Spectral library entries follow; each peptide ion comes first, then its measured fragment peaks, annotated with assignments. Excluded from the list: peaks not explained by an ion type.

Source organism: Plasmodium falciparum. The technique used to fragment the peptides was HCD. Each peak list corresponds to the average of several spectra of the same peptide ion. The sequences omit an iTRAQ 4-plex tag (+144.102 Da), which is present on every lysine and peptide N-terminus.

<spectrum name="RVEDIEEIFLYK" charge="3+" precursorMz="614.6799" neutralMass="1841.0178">
<mz>136.076 145.109 233.165 261.160 291.214 322.678 379.219 443.742 454.278 508.262 564.804 567.362 638.339 644.349 714.431 757.432 827.514 886.475 956.557 987.525 1015.518 1100.607 1128.602 1275.671</mz>
<rel_int>60 55 117 57 134 118 66 174 535 999 495 437 201 58 564 43 103 105 55 38 632 45 341 98</rel_int>
<assignment>"Y immonium" "whole tag" "int IF-CO" "int IF" "y1+" "b4++" "b5++" "b6++" "y2+" "b7++" "b8++" "y3+" "b9++" "b4+" "y4+" "b5+" "y5+" "b6+" "y6+" "a7+" "b7+" "a8+" "b8+" "b9+"</assignment>
</spectrum>
ID confidence: 99%

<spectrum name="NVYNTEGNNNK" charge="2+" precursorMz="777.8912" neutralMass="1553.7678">
<mz>136.076 145.109 229.094 259.153 291.216 330.228 358.223 388.233 405.260 493.291 519.304 521.286 635.331 690.369 768.887 769.382 819.413 920.461 1017.479 1034.504 1197.567</mz>
<rel_int>255 518 367 999 736 235 630 131 701 197 416 324 316 356 141 271 164 228 136 260 258</rel_int>
<assignment>"Y immonium" "whole tag" "int NN" "b1+" "y1+" "a2+" "b2+" "y2-NH3+" "y2+" "a3+" "y3+" "b3+" "b4+" "y5+" "p-H2O++" "p-NH3++" "y6+" "y7+" "y8-NH3+" "y8+" "y9+"</assignment>
</spectrum>
ID confidence: 99%

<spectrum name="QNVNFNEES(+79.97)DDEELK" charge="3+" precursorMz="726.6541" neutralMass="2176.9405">
<mz>102.055 145.108 226.083 244.094 262.120 273.169 291.216 387.213 404.301 458.286 486.282 515.334 533.344 600.325 644.377 662.390 719.403 747.395 777.415 861.440 961.466 990.479 1090.507</mz>
<rel_int>155 186 81 127 76 205 999 234 544 154 401 141 229 614 139 166 91 260 154 149 101 79 81</rel_int>
<assignment>"E immonium" "whole tag" "int NE-H2O" "int NE" "int NF" "b1+" "y1+" "b2+" "y2+" "a3+" "b3+" "y3-H2O+" "y3+" "b4+" "y4-H2O+" "y4+" "a5+" "b5+" "y5+" "b6+" "y7-H3PO4+" "b7+" "y8-H3PO4+"</assignment>
</spectrum>
ID confidence: 99%

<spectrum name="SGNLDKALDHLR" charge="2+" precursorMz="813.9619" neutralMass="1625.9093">
<mz>110.071 145.109 175.119 232.143 403.206 408.237 425.262 498.809 516.293 540.288 572.356 601.838 631.318 670.370 724.411 804.958 903.512 996.609 1111.637 1202.664</mz>
<rel_int>103 141 409 66 166 90 999 152 77 90 64 78 366 80 91 429 138 308 82 381</rel_int>
<assignment>"H immonium" "whole tag" "y1+" "b1+" "b3+" "y3-NH3+" "y3+" "y7++" "b4+" "y4+" "int LDKA" "b9++" "b5+" "b10++" "y6+" "p-H2O++" "b6+" "y7+" "y8+" "b9+"</assignment>
</spectrum>
ID confidence: 99%

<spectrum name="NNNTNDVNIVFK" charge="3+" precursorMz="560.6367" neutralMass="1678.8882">
<mz>145.109 200.140 228.135 230.078 259.153 291.216 373.198 438.286 487.241 537.355 570.278 588.288 650.440 702.332 764.483 800.334 817.360 916.430 1013.449 1030.473</mz>
<rel_int>176 201 114 94 104 877 180 999 197 554 65 103 90 94 130 109 657 113 76 191</rel_int>
<assignment>"whole tag" "int NI-CO" "int NI" "int ND" "b1+" "y1+" "b2+" "y2+" "b3+" "y3+" "b4-H2O+" "b4+" "y4+" "b5+" "y5+" "b6-NH3+" "b6+" "b7+" "b8-NH3+" "b8+"</assignment>
</spectrum>
ID confidence: 99%

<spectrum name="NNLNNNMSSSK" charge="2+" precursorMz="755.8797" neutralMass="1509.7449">
<mz>145.109 229.094 259.154 291.216 373.198 378.249 458.287 465.282 552.315 683.356 714.373 746.876 747.371 797.398 828.413 911.445 1025.485 1138.572 1252.618</mz>
<rel_int>445 386 531 999 619 450 430 381 562 328 173 228 698 288 244 257 497 134 146</rel_int>
<assignment>"whole tag" "int NN" "b1+" "y1+" "b2+" "y2+" "a3+" "y3+" "y4+" "y5+" "b5+" "p-H2O++" "p-NH3++" "y6+" "b6+" "y7+" "y8+" "y9+" "y10+"</assignment>
</spectrum>
ID confidence: 99%